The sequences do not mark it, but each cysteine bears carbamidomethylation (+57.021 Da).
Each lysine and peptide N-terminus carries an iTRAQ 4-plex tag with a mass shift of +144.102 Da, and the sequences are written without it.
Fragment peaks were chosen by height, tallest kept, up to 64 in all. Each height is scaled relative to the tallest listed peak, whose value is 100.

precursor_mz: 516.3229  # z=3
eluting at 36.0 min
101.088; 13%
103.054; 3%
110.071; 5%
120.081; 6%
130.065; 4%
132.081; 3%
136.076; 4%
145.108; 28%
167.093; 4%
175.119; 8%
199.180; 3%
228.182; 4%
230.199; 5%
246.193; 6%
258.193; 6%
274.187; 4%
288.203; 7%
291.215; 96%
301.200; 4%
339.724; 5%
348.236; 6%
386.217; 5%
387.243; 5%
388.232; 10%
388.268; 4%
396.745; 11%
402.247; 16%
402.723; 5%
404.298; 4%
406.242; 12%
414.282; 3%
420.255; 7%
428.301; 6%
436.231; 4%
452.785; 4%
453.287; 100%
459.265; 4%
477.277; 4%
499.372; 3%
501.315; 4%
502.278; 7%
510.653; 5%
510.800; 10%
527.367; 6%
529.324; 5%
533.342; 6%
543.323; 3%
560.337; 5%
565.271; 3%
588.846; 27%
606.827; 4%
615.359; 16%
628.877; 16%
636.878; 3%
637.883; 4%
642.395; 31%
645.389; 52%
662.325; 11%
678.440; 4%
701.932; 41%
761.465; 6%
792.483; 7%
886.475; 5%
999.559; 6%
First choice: IIGVDINKDK
Reliability: 0.99
PTMs: only the fixed ones; Calculated monoisotopic mass: 1545.9456 Da; Precursor mass error: +0.8 ppm; Source protein: Alcohol dehydrogenase class-3 (ADH5, P11766); Species: Homo sapiens
Identified fragments:
101.088; 13% "?"
103.054; 3% "?"
110.071; 5% "?"
120.081; 6% "?"
130.065; 4% "?"
132.081; 3% "?"
136.076; 4% "?"
145.108; 28% "tag ion"
167.093; 4% "?"
175.119; 8% "?"
199.180; 3% "?"
228.182; 4% "?"
230.199; 5% "a1"
246.193; 6% "?"
258.193; 6% "b1"
274.187; 4% "y1-NH3"
288.203; 7% "?"
291.215; 96% "y1"
301.200; 4% "?"
339.724; 5% "y3^2+"
348.236; 6% "?"
386.217; 5% "?"
387.243; 5% "?"
388.232; 10% "y2-H2O"
388.268; 4% "?"
396.745; 11% "y4^2+"
402.247; 16% "?"
402.723; 5% "?"
404.298; 4% "?"
406.242; 12% "y2"
414.282; 3% "?"
420.255; 7% "?"
428.301; 6% "b3"
436.231; 4% "?"
452.785; 4% "?"
453.287; 100% "y5^2+"
459.265; 4% "?"
477.277; 4% "?"
499.372; 3% "a4"
501.315; 4% "?"
502.278; 7% "internal NKD"
510.653; 5% "parent-NH3^3+"
510.800; 10% "y6^2+"
527.367; 6% "b4"
529.324; 5% "?"
533.342; 6% "?"
543.323; 3% "?"
560.337; 5% "y7^2+"
565.271; 3% "?"
588.846; 27% "y8^2+"
606.827; 4% "?"
615.359; 16% "internal DINK"
628.877; 16% "b9^2+"
636.878; 3% "y9-NH3^2+"
637.883; 4% "?"
642.395; 31% "b5"
645.389; 52% "y9^2+"
662.325; 11% "?"
678.440; 4% "y3"
701.932; 41% "?"
761.465; 6% "?"
792.483; 7% "y4"
886.475; 5% "?"
999.559; 6% "?"

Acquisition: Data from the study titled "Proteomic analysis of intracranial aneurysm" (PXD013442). The specimen is from Homo sapiens. Recorded for this sample: material: brain vessel tissue; groups in itraq mix: control and three intracranial aneurysm subgroups (pooled). Cleaved with trypsin. Precursors were fragmented using HCD; instrument: LTQ Orbitrap.